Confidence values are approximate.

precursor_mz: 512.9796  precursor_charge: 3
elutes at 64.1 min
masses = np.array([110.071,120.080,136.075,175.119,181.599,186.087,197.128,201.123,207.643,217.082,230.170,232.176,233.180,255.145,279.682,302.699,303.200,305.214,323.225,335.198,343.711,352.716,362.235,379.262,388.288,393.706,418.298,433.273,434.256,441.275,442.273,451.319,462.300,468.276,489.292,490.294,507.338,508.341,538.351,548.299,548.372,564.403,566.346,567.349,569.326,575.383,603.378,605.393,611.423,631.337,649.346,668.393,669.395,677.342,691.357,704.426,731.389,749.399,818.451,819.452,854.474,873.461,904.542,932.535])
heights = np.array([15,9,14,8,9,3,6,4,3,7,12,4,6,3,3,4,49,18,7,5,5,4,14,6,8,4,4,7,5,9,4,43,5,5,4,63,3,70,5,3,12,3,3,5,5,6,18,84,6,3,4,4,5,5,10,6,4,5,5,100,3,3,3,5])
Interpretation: (+304.21)-GQLTDIPGK(+304.21)
Certainty: 0.99
Modified residues: a TMTpro tag on the N-terminus and a TMTpro tag on K9
Formula: C56[13C]14H119N13[15N]4O20
Precursor error: +0.1 ppm
Backbone bonds with an ion: 8 of 8
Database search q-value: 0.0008
Protein's organism: Mus musculus
Measured neutral mass: 1535.917 Da
Residues whose order the peaks leave open: none
Matched peaks:
| m/z | ion |
|---|---|
| 217.082 | internal TD |
| 303.200 | y3^2 |
| 305.214 | intact tag |
| 362.235 | b1 |
| 451.319 | y1 |
| 462.300 | a2 |
| 490.294 | b2 |
| 508.341 | y2 |
| 575.383 | a3 |
| 603.378 | b3 |
| 605.393 | y3 |
| 704.426 | b4 |
| 819.452 | b5 |
| 904.542 | a6 |
| 932.535 | b6 |

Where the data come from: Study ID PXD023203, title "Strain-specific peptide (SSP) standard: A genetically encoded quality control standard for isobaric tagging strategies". Origin (species): Mus musculus. Experimental condition: material: liver; mixed channels: liver from 8 mouse strains (129S1/SvImJ, A/J, C57BL/6J, CAST/EiJ, NOD/ShiLtJ, NZO/HlLtJ, PWK/PhJ, WSB/EiJ). For digestion, trypsin was used. These are HCD spectra acquired on Orbitrap Eclipse.